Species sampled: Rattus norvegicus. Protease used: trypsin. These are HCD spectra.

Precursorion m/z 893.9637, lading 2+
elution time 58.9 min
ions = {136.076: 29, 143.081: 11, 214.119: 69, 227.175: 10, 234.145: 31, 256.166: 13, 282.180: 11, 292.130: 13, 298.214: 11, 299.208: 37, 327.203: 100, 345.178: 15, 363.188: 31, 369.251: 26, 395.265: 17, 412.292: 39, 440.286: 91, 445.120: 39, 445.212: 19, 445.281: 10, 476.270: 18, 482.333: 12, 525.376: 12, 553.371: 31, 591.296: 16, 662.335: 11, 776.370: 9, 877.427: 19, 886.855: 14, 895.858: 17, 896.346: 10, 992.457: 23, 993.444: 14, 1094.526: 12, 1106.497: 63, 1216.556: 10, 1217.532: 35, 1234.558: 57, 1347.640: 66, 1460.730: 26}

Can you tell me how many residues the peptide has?
Number of residues: 17.

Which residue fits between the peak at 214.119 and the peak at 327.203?
Subtraction gives 113.084, which matches the residue mass of leucine or isoleucine (L/I) (113.084).

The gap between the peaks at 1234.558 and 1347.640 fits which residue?
A residue mass of 113.084, that of leucine or isoleucine (L/I), matches the observed gap of 113.082.

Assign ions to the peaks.
ion	m/z
y2+ +SK	234.145
y3+ +E	363.188
y4+ +I	476.270
y5+ +D	591.296
y6+ +A	662.335
y8+ +TN	877.427
y9+ +D	992.457
y10+ +N	1106.497
y11+ +Q	1234.558
y12+ +L	1347.640
y13+ +L	1460.730
b2+ +AA	143.081
b3+ +A	214.119
b4+ +L	327.203
b5+ +L	440.286
b6+ +L	553.371
y3-H2O+	345.178
y11-NH3+	1217.532
a4+	299.208
a5+	412.292
a6+	525.376
internal LL	227.175
internal AAL	256.166
internal ALL	298.214
internal AALL	369.251

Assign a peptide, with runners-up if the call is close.
AAALLLQNDTNADIESK
Match probability: 0.99
Lower-ranked matches: nothing close

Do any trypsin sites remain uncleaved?
None present.

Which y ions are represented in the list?
y2, y3, y4, y5, y6, y8, y9, y10, y11, y12 and y13.

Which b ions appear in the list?
b2, b3, b4, b5 and b6.